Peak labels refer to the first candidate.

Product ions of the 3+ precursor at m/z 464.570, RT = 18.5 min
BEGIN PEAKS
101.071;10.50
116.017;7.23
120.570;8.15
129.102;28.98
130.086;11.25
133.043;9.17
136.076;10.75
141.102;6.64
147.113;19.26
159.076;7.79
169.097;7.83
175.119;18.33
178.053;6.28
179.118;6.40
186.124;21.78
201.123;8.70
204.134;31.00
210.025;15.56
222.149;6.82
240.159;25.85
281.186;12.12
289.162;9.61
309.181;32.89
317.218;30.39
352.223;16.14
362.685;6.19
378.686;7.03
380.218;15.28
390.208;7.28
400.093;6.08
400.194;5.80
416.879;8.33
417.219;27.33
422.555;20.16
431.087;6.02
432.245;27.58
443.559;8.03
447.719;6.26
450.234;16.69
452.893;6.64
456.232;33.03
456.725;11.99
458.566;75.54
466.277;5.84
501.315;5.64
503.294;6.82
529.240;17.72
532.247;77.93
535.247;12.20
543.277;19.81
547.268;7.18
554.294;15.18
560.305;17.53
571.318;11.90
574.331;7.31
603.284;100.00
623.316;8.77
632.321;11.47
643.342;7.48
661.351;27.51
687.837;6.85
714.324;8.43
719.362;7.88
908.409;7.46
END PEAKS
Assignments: 147.11: y1 +K, 204.13: y2 +G, 317.22: y3 +L, 432.25: y4 +D, 560.31: y5 +Q, 661.35: y6 +T, 908.41: y8 +SC[Carbamidomethyl], 547.27: y9++ +K[Carbamidomethyl], 632.32: y11++ +GL, 571.32: b5, 129.10: y1-H2O, 130.09: y1-NH3, 186.12: y2-H2O, 543.28: y5-NH3, 643.34: y6-H2O, 623.32: y11-H2O++, 466.28: b4-H2O, 554.29: b5-NH3, 714.32: b6-NH3, 529.24: b9-H2O++, 101.07: a1, 458.57: p-H2O+++, 133.04: immonium C(cam)
Hits:
1. QGLK[Carbamidomethyl]SC[Carbamidomethyl]TQDLGK - very likely, 85%
2. none of these - long shot, 15%
Chemical formula: C56H98N18O21S
Monoisotopic mass: 1390.6875 Da
Bonds covered: 10 of 11
Source protein: Chromosome condensation protein dpy-27 (dpy-27, P48996)
Residues: 411-422
Measured neutral mass: 1390.688 Da

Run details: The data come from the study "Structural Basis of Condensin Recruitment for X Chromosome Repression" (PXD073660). Species: Caenorhabditis elegans. Sample details: treatment: BS3 cross-linking; dose: 0.5 mM BS3; extract: in-gel trypsin digest of cross-linked bands. Protease used: trypsin. Mass spectrometer used: Orbitrap Ascend.